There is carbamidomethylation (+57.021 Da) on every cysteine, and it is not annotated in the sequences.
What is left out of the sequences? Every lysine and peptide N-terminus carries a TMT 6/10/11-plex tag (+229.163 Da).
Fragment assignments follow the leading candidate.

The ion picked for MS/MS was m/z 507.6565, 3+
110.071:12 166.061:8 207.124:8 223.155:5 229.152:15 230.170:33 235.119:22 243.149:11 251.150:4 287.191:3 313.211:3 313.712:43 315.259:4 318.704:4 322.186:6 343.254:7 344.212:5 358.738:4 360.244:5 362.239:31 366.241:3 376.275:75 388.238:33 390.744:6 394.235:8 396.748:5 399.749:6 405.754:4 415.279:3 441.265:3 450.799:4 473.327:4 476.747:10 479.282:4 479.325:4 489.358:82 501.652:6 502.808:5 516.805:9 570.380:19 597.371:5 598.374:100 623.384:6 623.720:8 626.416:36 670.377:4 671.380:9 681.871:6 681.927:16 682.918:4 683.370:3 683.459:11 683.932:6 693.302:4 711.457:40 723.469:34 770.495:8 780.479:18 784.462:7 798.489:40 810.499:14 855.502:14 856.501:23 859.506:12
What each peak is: 376.275 is y1 +K; 489.358 is y2 +I; 626.416 is y3 +H; 313.712 is y3 2+; 723.469 is y4 +P; 362.239 is y4 2+; 810.499 is y5 +S; 405.754 is y5 2+; 287.191 is b1 +G; 388.238 is b2 +T; 598.374 is b4 +PL; 711.457 is b5 +I; 798.489 is b6 +S; 516.805 is b8 2+ +PH; 396.748 is y5-H2O 2+; 780.479 is b6-H2O; 360.244 is a2; 570.380 is a4; 683.459 is a5; 770.495 is a6; 501.652 is precursor-H2O 3+; 207.124 is int. PH-CO; 223.155 is int. HI-CO; 235.119 is int. PH; 251.150 is int. HI; 110.071 is Imm-H; 230.170 is tag ion
Matches:
#1 GTPLISPHIK (very strong, 99%)
Elemental formula: C65[13C]8H123N15[15N]2O17
Monoisotopic mass: 1519.9492 Da
Matched intensity: 74%
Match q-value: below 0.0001

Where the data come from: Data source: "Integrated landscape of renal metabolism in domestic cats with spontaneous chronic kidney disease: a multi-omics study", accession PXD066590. Source species: Felis catus. Conditions of this sample: material: kidney medulla. The protease used was trypsin. Instrument = Orbitrap Fusion Lumos.